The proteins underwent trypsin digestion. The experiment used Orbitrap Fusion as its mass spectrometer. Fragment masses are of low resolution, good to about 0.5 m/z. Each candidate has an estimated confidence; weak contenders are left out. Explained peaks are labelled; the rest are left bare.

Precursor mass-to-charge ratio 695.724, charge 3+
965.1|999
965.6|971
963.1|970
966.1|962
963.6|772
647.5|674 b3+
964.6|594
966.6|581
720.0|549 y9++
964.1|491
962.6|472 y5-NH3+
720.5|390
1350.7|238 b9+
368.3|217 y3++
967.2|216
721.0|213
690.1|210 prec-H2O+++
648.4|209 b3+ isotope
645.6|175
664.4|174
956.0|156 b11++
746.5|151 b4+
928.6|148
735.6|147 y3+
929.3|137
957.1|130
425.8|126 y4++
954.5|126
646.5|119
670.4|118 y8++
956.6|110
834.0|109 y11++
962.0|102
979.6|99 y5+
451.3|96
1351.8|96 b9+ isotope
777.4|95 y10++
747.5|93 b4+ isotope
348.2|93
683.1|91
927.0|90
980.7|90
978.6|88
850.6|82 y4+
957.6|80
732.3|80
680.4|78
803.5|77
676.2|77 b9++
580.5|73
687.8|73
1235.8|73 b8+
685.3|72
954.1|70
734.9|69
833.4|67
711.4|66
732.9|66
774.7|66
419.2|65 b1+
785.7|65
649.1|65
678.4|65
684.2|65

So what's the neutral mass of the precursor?
The neutral mass is 2084.150 Da, from (m/z − 1.00728) × 3.

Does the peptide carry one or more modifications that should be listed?
Yes. To report: a TMTpro tag on the N-terminus and a TMTpro tag on K11.

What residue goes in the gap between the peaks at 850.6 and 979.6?
That is a gap of 129.0, so it matches glutamate (E) (residue mass 129.0).

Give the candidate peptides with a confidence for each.
(tmtpro)-NIDVFNVEDQK(tmtpro)R [99%]

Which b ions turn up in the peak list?
b1, b3, b4, b8, b9 and b11.

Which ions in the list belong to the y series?
y3, y4, y5, y8, y9, y10 and y11.

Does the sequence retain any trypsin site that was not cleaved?
1: after K11.

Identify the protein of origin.
Golgi membrane protein 1 (EGK_07439, G7NEJ2), residues 388 to 399 (other genes whose proteins hold it: 1).